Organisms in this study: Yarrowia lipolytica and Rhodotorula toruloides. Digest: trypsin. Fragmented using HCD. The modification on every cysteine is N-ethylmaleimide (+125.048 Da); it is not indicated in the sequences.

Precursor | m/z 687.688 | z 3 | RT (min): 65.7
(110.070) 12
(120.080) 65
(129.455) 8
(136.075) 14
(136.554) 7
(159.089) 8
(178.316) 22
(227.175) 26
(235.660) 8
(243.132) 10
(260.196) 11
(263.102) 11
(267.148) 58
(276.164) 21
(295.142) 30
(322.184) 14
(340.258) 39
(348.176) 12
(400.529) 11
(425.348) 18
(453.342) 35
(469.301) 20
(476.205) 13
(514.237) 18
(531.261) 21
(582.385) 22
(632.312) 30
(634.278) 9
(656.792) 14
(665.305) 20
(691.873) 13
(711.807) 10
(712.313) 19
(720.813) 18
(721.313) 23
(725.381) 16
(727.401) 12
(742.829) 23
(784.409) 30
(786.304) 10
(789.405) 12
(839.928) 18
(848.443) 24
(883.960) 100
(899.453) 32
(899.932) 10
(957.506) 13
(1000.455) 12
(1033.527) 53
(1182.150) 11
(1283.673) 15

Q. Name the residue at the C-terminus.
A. That is arginine (R).

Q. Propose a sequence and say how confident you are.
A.
* FFAQNAVLHPTAPLYDTR | firm, 99%

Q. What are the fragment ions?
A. imm(H) = 110.070 | imm(F) = 120.080 | imm(Y) = 136.075 | a2 = 267.148 | y2 = 276.164 | b2 = 295.142 | b3-H2O = 348.176 | y12++ = 691.873 | y13++ = 727.401 | y14++ = 784.409 | y15-NH3++ = 839.928 | y15++ = 848.443 | y16++ = 883.960 | y17++ = 957.506 | y9 = 1033.527 | y11 = 1283.673

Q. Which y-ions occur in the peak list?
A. y2, y9, y11, y12, y13, y14, y15, y16 and y17.

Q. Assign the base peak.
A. At m/z 883.960: y16++, corresponding to the last 16 residues (AQNAVLHPTAPLYDTR), charge 2+.